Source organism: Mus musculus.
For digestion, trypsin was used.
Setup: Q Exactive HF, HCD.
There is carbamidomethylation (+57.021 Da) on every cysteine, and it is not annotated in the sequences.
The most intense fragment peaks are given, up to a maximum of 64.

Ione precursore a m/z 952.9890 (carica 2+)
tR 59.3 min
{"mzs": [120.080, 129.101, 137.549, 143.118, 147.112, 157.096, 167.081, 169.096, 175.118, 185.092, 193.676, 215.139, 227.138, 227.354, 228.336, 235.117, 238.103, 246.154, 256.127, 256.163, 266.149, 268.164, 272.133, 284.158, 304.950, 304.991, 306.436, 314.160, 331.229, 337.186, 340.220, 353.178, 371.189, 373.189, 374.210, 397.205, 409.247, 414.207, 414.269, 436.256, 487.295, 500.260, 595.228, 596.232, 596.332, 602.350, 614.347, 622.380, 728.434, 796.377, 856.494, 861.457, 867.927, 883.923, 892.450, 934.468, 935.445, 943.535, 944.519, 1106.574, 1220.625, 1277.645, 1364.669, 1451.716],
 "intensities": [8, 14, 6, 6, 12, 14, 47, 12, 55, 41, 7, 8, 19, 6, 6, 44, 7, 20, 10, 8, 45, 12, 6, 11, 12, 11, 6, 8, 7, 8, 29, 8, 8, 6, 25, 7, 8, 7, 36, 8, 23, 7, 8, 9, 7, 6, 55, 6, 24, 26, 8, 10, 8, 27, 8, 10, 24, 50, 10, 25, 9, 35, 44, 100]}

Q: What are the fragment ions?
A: 143.12 (a2) | 175.12 (y1) | 246.15 (y2) | 266.15 (internal-PSV-H2O) | 268.16 (b3) | 284.16 (internal-PSV) | 337.19 (b4-H2O) | 371.19 (internal-PSVS) | 374.21 (y3) | 436.26 (b5-H2O) | 487.30 (y4) | 728.43 (y6) | 856.49 (y7) | 867.93 (y16^2) | 943.54 (y8) | 1106.57 (y9) | 1220.63 (y10) | 1277.65 (y11) | 1364.67 (y12) | 1451.72 (y13)

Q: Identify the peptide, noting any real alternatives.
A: GLPSVSSGNYSQLQLQAR
Reliability: 0.99

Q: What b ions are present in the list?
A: b3.

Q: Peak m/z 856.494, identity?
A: m/z 856.494 is labelled y7, which refers to the last 7 residues (QLQLQAR), charge 1+.